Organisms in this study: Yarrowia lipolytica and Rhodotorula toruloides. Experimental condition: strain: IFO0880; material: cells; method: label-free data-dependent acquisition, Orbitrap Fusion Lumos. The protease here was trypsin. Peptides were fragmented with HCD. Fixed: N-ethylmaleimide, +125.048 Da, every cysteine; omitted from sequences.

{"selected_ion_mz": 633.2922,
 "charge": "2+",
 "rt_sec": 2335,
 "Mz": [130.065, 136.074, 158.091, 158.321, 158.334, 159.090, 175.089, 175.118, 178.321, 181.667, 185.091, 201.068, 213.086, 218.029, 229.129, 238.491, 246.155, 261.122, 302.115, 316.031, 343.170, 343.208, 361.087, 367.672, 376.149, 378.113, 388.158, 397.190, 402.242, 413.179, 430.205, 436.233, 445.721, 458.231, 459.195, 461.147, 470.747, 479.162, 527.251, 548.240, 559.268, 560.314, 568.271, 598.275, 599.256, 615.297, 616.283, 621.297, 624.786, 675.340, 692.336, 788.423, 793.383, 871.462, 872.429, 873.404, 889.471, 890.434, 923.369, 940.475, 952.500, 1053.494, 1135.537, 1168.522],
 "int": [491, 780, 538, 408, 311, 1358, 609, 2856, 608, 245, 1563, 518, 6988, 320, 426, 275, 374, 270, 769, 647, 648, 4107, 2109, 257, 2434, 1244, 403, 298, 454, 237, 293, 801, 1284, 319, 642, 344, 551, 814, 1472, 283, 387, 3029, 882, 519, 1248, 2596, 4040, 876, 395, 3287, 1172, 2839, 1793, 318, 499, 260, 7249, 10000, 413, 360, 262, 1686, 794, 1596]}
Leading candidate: PDYPTAYDPAR
Est. probability: 99%
Runners-up: nothing close
Formula: C57H80N14O19
Calculated monoisotopic mass: 1264.5724 Da
Intensity explained: 49%
Measured neutral mass: 1264.570 Da
Order taken from the database: none
Identified fragments:
136.074 → Imm-Y
158.091 → y1-17
175.118 → y1
185.091 → a2
213.086 → b2
229.129 → y2-17
246.155 → y2
261.122 → internal YP
343.208 → y3
376.149 → b3
397.190 → y7^2
445.721 → y8^2
458.231 → y4
527.251 → y9^2
621.297 → y5
692.336 → y6
793.383 → y7
872.429 → y8-18
873.404 → y8-17
890.434 → y8
923.369 → b8
1053.494 → y9
1168.522 → y10